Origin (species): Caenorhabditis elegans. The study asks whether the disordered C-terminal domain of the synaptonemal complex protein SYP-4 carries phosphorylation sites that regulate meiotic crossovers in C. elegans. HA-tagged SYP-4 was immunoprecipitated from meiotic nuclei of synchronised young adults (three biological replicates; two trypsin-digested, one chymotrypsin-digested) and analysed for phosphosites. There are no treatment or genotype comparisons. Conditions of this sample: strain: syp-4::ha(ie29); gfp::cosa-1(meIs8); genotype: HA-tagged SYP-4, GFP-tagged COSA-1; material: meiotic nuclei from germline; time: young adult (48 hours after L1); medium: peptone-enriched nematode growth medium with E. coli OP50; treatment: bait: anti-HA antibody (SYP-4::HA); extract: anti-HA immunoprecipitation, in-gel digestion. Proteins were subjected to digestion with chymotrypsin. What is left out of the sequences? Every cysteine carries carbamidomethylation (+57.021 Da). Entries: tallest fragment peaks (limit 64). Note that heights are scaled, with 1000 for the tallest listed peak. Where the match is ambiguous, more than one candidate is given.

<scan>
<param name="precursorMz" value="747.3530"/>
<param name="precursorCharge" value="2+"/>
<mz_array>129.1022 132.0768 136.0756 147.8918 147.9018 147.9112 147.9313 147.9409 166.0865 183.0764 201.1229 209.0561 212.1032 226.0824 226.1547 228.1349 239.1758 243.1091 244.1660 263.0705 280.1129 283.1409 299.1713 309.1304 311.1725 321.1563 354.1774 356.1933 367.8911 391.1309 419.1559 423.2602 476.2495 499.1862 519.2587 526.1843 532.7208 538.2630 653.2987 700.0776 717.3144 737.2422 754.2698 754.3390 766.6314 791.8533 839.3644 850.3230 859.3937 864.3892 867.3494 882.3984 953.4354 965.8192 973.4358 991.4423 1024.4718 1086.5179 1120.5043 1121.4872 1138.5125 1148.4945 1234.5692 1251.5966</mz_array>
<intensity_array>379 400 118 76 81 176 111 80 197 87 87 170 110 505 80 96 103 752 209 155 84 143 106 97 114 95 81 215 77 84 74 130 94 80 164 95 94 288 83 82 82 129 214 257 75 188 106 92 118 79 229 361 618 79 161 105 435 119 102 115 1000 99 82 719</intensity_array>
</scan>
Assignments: y1 at 166.0865, y4 at 538.2630, y6 at 754.3390, y7 at 882.3984, y8 at 953.4354, y9 at 1024.4718, y10 at 1138.5125, y11 at 1251.5966, b2 at 243.1091, b3 at 356.1933, y7-H2O at 864.3892, y10-H2O at 1120.5043, y10-NH3 at 1121.4872, y11-NH3 at 1234.5692, b2-NH3 at 226.0824, internal-LN at 228.1349, internal-LNA at 299.1713
Suggested sequence: NQLNAAQTDRTDF (almost certain)
PTMs: none
Monoisotopic mass: 1492.6906 Da
Precursor error: +0.5 ppm
Share of listed intensity explained: 50%
Backbone bonds with an ion: 8 of 12
Protein match: Peptidase_M13_N domain-containing protein (nep-17, O45569)
Precursor neutral mass: 1492.691 Da